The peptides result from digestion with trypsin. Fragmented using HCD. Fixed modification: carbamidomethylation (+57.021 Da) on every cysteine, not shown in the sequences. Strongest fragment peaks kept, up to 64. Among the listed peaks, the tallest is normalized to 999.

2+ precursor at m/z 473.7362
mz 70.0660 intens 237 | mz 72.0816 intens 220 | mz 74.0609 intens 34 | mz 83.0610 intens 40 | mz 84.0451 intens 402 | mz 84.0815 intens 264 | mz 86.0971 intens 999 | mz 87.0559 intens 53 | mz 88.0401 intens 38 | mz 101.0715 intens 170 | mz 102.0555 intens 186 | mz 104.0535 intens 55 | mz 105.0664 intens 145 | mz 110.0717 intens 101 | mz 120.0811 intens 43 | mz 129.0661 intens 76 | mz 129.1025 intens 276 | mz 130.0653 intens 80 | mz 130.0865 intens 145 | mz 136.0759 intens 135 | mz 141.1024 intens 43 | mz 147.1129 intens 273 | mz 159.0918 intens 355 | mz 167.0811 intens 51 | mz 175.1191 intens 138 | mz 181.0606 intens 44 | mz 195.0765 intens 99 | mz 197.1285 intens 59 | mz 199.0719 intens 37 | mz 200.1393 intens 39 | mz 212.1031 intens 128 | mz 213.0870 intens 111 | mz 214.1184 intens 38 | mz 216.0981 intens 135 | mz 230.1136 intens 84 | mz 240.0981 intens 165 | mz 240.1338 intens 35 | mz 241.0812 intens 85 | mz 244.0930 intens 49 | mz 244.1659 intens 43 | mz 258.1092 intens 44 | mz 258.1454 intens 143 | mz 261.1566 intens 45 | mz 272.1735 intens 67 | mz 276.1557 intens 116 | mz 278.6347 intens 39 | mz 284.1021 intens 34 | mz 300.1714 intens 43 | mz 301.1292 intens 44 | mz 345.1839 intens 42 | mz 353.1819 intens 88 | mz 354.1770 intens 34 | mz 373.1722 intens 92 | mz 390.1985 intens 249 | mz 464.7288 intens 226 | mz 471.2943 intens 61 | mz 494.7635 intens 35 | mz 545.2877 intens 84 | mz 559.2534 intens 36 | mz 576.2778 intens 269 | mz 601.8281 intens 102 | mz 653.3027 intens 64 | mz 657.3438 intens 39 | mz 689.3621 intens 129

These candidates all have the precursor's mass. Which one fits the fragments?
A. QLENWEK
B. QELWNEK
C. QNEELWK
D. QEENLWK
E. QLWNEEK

B - QELWNEK.

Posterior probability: 99%
What each peak is:
m/z 84.0451: imm E-H2O
m/z 84.0815: imm K-NH3
m/z 86.0971: imm L/I
m/z 87.0559: imm N
m/z 101.0715: a1
m/z 102.0555: imm E
m/z 129.1025: y1-H2O
m/z 130.0865: y1-NH3
m/z 147.1129: y1
m/z 159.0918: imm W
m/z 216.0981: int(NE-CO)
m/z 230.1136: a2
m/z 240.0981: b2-H2O
m/z 241.0812: b2-NH3
m/z 244.0930: int(NE)
m/z 258.1092: b2
m/z 258.1454: y2-H2O
m/z 272.1735: int(LW-CO)
m/z 276.1557: y2
m/z 300.1714: int(LW)
m/z 301.1292: int(WN)
m/z 345.1839: y5++
m/z 353.1819: b3-H2O
m/z 373.1722: y3-NH3
m/z 390.1985: y3
m/z 464.7288: p-H2O++
m/z 559.2534: y4-NH3
m/z 576.2778: y4
m/z 653.3027: b5-H2O
m/z 689.3621: y5